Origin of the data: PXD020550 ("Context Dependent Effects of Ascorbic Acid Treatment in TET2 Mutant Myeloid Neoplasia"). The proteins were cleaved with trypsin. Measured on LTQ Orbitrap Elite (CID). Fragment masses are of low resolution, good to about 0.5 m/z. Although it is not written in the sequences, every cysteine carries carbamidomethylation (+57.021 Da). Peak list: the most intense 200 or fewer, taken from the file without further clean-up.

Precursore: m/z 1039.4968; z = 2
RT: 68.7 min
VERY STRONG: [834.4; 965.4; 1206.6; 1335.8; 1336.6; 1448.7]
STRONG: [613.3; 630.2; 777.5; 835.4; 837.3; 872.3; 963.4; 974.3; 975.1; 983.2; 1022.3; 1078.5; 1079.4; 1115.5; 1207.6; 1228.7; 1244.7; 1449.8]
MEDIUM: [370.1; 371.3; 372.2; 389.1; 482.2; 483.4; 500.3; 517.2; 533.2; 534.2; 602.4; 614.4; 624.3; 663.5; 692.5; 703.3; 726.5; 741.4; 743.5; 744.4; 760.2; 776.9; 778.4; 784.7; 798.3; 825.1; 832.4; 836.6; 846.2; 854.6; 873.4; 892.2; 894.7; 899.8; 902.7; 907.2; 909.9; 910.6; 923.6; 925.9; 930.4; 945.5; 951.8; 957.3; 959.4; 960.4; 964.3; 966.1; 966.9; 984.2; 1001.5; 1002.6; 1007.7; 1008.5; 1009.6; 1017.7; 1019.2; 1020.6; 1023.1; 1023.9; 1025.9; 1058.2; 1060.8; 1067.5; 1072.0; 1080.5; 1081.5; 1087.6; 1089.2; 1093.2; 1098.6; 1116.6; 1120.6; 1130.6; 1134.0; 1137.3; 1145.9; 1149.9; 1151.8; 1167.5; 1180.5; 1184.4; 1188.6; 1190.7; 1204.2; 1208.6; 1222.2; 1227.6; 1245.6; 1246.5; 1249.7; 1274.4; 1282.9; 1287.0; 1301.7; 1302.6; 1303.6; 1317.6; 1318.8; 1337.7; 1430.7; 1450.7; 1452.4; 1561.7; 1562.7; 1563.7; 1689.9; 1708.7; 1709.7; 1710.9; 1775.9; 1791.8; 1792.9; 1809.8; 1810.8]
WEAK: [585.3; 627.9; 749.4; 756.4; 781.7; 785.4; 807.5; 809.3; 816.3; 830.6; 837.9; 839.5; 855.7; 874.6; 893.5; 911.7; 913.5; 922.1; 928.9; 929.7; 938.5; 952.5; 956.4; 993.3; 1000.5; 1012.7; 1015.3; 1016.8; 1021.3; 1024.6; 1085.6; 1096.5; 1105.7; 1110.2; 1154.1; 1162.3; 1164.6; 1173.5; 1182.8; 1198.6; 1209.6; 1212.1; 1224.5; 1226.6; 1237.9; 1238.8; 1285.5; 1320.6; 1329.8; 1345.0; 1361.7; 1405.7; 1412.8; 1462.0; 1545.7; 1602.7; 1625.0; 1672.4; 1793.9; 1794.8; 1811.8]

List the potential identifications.
CVEQIIEKDEGPFYTHL (almost certain, 99%)

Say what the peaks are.
370.1 → y(3)
389.1 → b(3)
500.3 → b(4)-NH3
517.2 → b(4)
533.2 → y(4)
602.4 → a(5)
613.3 → b(5)-NH3
614.4 → b(5)-NH3 iso1
630.2 → b(5)
743.5 → b(6)
777.5 → y(6)
834.4 → y(7)
835.4 → y(7) iso1
872.3 → b(7)
873.4 → b(7) iso1
963.4 → y(8)
964.3 → y(8) iso1
1000.5 → b(8)
1078.5 → y(9)
1079.4 → y(9) iso1
1115.5 → b(9)
1116.6 → b(9) iso1
1206.6 → y(10)
1207.6 → y(10) iso1
1226.6 → b(10)-H2O
1227.6 → b(10)-NH3
1244.7 → b(10)
1245.6 → b(10) iso1
1301.7 → b(11)
1302.6 → b(11) iso1
1335.8 → y(11)
1336.6 → y(11) iso1
1448.7 → y(12)
1449.8 → y(12) iso1
1545.7 → b(13)
1561.7 → y(13)
1562.7 → y(13) iso1
1689.9 → y(14)
1708.7 → b(14)
1709.7 → b(14) iso1
1809.8 → b(15)